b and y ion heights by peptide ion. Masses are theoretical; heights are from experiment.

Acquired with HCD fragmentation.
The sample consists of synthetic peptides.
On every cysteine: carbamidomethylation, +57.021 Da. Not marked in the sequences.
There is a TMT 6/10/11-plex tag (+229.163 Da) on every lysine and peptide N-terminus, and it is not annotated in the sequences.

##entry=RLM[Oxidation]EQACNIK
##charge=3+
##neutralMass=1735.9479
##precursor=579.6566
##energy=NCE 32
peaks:
> mass=193.639, height=40 [b1^2]
> mass=250.181, height=30 [b2^2]
> mass=323.699, height=40 [b3^2]
> mass=376.276, height=999 [y1]
> mass=382.220, height=110 [y4^2]
> mass=386.271, height=40 [b1]
> mass=388.220, height=250 [b4^2]
> mass=452.250, height=200 [b5^2]
> mass=481.768, height=20 [y6^2]
> mass=487.768, height=190 [b6^2]
> mass=489.360, height=440 [y2]
> mass=567.784, height=210 [b7^2]
> mass=603.403, height=649 [y3]
> mass=624.805, height=330 [b8^2]
> mass=681.347, height=120 [b9^2]
> mass=763.433, height=410 [y4]
> mass=775.433, height=60 [b4]
> mass=834.471, height=250 [y5]
> mass=903.492, height=50 [b5]
> mass=962.529, height=130 [y6]
> mass=974.529, height=60 [b6]
> mass=1091.572, height=40 [y7]
> mass=1248.603, height=40 [b8]

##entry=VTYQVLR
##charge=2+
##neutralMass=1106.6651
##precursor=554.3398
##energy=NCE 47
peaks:
> mass=175.119, height=999 [y1]
> mass=288.203, height=90 [y2]
> mass=329.239, height=340 [b1]
> mass=387.271, height=60 [y3]
> mass=390.224, height=10 [y6^2]
> mass=430.286, height=470 [b2]
> mass=515.330, height=30 [y4]
> mass=593.350, height=260 [b3]
> mass=678.393, height=30 [y5]
> mass=721.408, height=250 [b4]
> mass=779.441, height=50 [y6]
> mass=820.477, height=20 [b5]

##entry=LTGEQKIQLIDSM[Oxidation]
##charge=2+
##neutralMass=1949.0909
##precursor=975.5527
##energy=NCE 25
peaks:
> mass=166.053, height=35 [y1]
> mass=253.085, height=59 [y2]
> mass=343.254, height=165 [b1]
> mass=368.112, height=47 [y3]
> mass=444.302, height=59 [b2]
> mass=481.196, height=47 [y4]
> mass=501.323, height=12 [b3]
> mass=558.345, height=47 [b6^2]
> mass=594.280, height=35 [y5]
> mass=614.887, height=82 [b7^2]
> mass=630.366, height=71 [b4]
> mass=678.916, height=259 [b8^2]
> mass=722.339, height=35 [y6]
> mass=735.458, height=423 [b9^2]
> mass=758.425, height=24 [b5]
> mass=792.000, height=658 [b10^2]
> mass=849.514, height=999 [b11^2]
> mass=893.030, height=247 [b12^2]
> mass=1115.682, height=35 [b6]
> mass=1228.767, height=35 [b7]
> mass=1356.825, height=12 [b8]

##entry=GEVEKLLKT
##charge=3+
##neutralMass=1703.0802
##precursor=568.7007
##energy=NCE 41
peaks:
> mass=287.192, height=270 [b1]
> mass=416.234, height=999 [b2]
> mass=477.323, height=849 [y2]
> mass=501.305, height=639 [b5^2]
> mass=515.303, height=500 [b3]
> mass=530.878, height=380 [y5^2]
> mass=557.847, height=899 [b6^2]
> mass=590.407, height=759 [y3]
> mass=595.400, height=240 [y6^2]
> mass=614.389, height=789 [b7^2]
> mass=644.345, height=909 [b4]
> mass=644.934, height=370 [y7^2]
> mass=703.492, height=579 [y4]
> mass=709.455, height=170 [y8^2]
> mass=1001.603, height=150 [b5]
> mass=1060.749, height=80 [y5]
> mass=1114.687, height=150 [b6]
> mass=1189.792, height=50 [y6]
> mass=1227.771, height=80 [b7]

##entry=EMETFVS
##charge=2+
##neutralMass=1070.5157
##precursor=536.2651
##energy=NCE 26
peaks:
> mass=106.050, height=30 [y1]
> mass=205.118, height=150 [y2]
> mass=490.253, height=20 [b2]
> mass=619.296, height=70 [b3]
> mass=720.344, height=390 [b4]
> mass=867.412, height=999 [b5]
> mass=966.480, height=40 [b6]

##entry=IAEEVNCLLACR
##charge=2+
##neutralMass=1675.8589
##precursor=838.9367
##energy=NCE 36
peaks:
> mass=175.119, height=350 [y1]
> mass=335.150, height=100 [y2]
> mass=343.254, height=759 [b1]
> mass=406.187, height=90 [y3]
> mass=414.291, height=280 [b2]
> mass=519.271, height=100 [y4]
> mass=543.334, height=280 [b3]
> mass=632.355, height=90 [y5]
> mass=672.377, height=450 [b4]
> mass=771.445, height=290 [b5]
> mass=792.385, height=90 [y6]
> mass=885.488, height=280 [b6]
> mass=906.428, height=170 [y7]
> mass=1005.497, height=330 [y8]
> mass=1045.519, height=280 [b7]
> mass=1134.539, height=290 [y9]
> mass=1158.603, height=240 [b8]
> mass=1263.582, height=290 [y10]
> mass=1271.687, height=160 [b9]
> mass=1334.619, height=999 [y11]
> mass=1342.724, height=130 [b10]
> mass=1502.754, height=130 [b11]

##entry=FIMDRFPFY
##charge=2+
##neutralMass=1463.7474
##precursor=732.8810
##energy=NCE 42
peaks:
> mass=182.081, height=88 [y1]
> mass=329.150, height=318 [y2]
> mass=377.239, height=692 [b1]
> mass=426.202, height=318 [y3]
> mass=446.749, height=417 [b5^2]
> mass=490.323, height=702 [b2]
> mass=520.283, height=88 [b6^2]
> mass=573.271, height=132 [y4]
> mass=621.363, height=472 [b3]
> mass=729.372, height=692 [y5]
> mass=736.390, height=999 [b4]
> mass=844.399, height=143 [y6]
> mass=975.439, height=198 [y7]
> mass=1088.523, height=241 [y8]